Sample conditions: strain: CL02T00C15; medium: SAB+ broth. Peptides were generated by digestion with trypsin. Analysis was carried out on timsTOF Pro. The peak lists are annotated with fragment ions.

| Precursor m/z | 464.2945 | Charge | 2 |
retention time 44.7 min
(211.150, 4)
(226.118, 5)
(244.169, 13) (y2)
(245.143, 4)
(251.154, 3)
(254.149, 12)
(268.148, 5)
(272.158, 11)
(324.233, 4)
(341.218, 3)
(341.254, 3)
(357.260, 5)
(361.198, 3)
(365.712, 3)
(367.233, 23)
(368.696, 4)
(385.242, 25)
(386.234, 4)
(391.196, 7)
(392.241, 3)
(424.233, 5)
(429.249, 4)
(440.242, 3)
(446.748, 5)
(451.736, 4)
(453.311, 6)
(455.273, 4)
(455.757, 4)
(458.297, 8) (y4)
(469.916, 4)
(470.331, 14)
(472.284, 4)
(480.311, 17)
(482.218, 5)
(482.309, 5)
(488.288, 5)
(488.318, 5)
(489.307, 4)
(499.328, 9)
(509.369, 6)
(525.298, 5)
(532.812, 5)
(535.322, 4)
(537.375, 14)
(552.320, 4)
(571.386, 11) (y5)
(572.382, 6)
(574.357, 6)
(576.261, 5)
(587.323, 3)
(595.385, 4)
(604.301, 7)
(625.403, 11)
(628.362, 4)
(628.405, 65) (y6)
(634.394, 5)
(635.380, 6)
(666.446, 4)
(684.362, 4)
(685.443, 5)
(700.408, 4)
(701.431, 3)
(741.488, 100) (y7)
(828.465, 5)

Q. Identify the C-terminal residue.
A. Lysine (K).

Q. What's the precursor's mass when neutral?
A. Using (m/z − 1.00728) × 2, the mass is 926.574 Da.

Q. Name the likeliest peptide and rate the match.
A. SVLGLTIPK (firm, 99%)